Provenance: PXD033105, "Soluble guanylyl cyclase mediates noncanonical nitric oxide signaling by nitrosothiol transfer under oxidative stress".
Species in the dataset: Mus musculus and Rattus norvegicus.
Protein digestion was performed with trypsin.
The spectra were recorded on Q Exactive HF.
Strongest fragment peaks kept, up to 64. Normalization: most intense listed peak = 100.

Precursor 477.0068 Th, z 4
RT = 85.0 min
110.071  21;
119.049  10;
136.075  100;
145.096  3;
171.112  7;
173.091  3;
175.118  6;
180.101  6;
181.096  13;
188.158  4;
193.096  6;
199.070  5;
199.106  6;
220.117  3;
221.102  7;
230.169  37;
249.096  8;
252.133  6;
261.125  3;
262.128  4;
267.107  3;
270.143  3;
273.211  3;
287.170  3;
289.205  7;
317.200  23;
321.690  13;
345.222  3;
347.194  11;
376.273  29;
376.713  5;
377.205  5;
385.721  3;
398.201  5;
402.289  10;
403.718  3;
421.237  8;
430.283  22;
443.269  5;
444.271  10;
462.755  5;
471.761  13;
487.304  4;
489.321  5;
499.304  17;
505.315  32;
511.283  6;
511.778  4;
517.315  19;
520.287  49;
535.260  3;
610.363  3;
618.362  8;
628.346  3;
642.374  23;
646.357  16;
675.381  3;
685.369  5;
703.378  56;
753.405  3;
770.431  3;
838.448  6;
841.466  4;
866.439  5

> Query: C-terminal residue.
K, that is, lysine.

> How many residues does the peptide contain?
Length: 13 residues.

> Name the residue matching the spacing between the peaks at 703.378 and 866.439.
The observed gap, 163.061, agrees with the residue mass of tyrosine (Y), 163.063.

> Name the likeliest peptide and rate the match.
1. [TMT6plex]-SLSEGYPTAQHEK[TMT6plex] (prob. 0.99)

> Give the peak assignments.
136.075 immonium Y, 703.378 b5, 520.287 y7 2+, 230.169 tag ion, 505.315 y2, 376.273 y1, 317.200 b1, 642.374 y3, 430.283 b2, 110.071 immonium H, 517.315 b3, 499.304 b3-H2O, 646.357 b4, 181.096 internal PT-H2O, 321.690 y3 2+, 471.761 y6 2+, 347.194 y7 3+, 402.289 a2, 618.362 a4, 421.237 y5 2+, 249.096 internal HE-H2O, 171.112 internal PT-CO, 289.205 a1, 199.106 internal PT, 252.133 internal PTA-H2O, 511.283 y7-H2O 2+, 838.448 a6, 866.439 b6, 376.713 y4-H2O 2+, 398.201 internal PTAQ, 489.321 a3, 462.755 y6-H2O 2+, 377.205 y4-NH3 2+, 685.369 b5-H2O, 487.304 y2-H2O, 511.778 y7-NH3 2+, 841.466 y5, 267.107 internal HE, 753.405 y4-NH3, 270.143 internal PTA, 145.096 internal TA-CO, 770.431 y4, 535.260 internal PTAQH, 173.091 internal TA, 385.721 y4 2+, 628.346 b4-H2O, 675.381 a5

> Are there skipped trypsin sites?
It has none.

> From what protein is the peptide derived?
Very long-chain specific acyl-CoA dehydrogenase, mitochondrial (Acadvl, P50544, Mus musculus), residues 589 to 601; the same sequence is also encoded elsewhere (other genes: 1).

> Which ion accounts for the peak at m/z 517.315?
The peak at m/z 517.315 is the ion b3, which here means the first 3 residues (SLS), charge 1+.

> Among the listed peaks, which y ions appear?
y1, y2, y3, y4, y5, y6 and y7.